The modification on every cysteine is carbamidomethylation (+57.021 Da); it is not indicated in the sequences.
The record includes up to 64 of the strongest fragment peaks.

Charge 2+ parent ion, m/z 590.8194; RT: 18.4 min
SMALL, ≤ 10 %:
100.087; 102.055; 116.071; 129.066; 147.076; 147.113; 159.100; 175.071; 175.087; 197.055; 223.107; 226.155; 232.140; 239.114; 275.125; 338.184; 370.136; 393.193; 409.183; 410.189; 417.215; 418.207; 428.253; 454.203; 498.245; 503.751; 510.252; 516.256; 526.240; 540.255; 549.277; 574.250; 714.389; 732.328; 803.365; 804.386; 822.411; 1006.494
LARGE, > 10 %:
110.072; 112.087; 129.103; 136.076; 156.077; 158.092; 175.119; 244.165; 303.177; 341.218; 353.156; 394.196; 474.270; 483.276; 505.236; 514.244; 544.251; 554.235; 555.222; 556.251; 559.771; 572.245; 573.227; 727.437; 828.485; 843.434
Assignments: {"147.113": "y1 +K", "244.165": "y2 +P", "341.218": "y3 +P", "428.253": "y4 +S", "727.437": "y7 +LVS", "828.485": "y8 +T", "483.276": "y9++ +H", "353.156": "b3 +TNH", "454.203": "b4 +T", "129.103": "y1-H2O", "226.155": "y2-H2O", "474.270": "y9-H2O++", "549.277": "b5-H2O", "822.411": "b8-H2O", "110.072": "Imm-H"}
Proposed peptide: TNHTLVSSPPK (very strong)
Modifications: none
Calculated monoisotopic mass: 1179.6248 Da
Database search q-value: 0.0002
Order not fixed by the main ion series: T1-N2, L5-S7

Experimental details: Sample from Arabidopsis thaliana. Proteins were cut into peptides with trypsin. Instrument: Q Exactive HF-X, HCD.